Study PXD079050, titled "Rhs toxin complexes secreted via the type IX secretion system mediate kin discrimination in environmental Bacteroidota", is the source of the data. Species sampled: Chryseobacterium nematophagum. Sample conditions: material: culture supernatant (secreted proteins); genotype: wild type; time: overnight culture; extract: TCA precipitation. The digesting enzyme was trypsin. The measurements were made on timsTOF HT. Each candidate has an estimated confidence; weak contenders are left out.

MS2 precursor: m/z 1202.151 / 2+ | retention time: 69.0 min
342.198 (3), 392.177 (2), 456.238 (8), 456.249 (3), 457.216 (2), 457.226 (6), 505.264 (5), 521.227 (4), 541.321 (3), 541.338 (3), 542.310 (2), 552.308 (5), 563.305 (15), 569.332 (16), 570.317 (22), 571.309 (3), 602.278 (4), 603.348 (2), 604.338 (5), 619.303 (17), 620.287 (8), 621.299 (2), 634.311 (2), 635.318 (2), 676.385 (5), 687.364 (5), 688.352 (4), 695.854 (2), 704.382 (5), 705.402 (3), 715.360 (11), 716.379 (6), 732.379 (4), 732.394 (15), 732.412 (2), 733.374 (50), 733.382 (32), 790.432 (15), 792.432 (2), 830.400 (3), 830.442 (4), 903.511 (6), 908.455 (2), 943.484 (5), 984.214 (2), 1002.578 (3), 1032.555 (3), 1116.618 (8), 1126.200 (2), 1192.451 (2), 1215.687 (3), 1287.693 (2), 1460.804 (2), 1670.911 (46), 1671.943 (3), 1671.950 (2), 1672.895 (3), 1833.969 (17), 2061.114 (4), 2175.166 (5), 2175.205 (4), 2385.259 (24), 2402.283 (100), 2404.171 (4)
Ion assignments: {"563.305": "y_5", "676.385": "y_6", "790.432": "y_7", "903.511": "y_8", "1002.578": "y_9", "1116.618": "y_10", "1215.687": "y_11", "1670.911": "y_15", "1833.969": "y_16", "2175.166": "y_19", "342.198": "b_3", "457.226": "b_4", "570.317": "b_5", "733.374": "b_6", "830.442": "b_7", "552.308": "b_5-H2O", "715.360": "b_6-H2O", "505.264": "internal IN[Deamidated]LY"}
Proposed sequence: EVIN[Deamidated]LYPNPFVNVINITDISK
How sure: 80%
Competing matches: EVINLYPNPFVNVINITDISK at M+1, 15%
The 1 Da shift has two readings: isotope or deamidation.
Source protein: T9SS C-terminal target domain-containing protein (D1632_13480, A0A3M7L7M7); Protein's organism: Chryseobacterium nematophagum; Measured neutral mass: 2402.287 Da